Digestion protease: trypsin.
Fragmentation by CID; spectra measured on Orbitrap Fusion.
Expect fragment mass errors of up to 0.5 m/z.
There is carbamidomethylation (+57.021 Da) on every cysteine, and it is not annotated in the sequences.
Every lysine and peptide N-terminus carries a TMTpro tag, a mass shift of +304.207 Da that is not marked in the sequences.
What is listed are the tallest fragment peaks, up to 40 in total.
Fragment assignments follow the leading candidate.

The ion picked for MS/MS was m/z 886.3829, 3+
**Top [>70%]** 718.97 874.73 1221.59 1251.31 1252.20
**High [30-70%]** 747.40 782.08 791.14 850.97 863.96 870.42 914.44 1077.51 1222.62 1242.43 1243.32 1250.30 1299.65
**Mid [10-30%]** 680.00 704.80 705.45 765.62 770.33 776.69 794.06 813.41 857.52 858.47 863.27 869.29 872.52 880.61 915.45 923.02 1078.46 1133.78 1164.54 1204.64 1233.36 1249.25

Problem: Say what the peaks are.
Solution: y14^2 (680.00), b15^2 (718.97), b16^2 (747.40), y17^2 (765.62), y8 (770.33), b17-H2O^2 (782.08), b17^2 (791.14), y18^2 (794.06), b6 (813.41), y20^2 (850.97), y9 (857.52), b7 (870.42), b18^2 (872.52), precursor-H2O^3 (880.61), y10 (914.44), y10 iso1 (915.45), y22^2 (923.02), y11 (1077.51), y11 iso1 (1078.46), y27^2 (1133.78), y12 (1164.54), y13 (1221.59), y13 iso1 (1222.62), b14 (1299.65)

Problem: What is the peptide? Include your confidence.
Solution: SGGGSYGSGGGGGGHGSYGSGSSSGGYR
How sure: almost certain, 99%

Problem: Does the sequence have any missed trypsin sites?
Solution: Zero.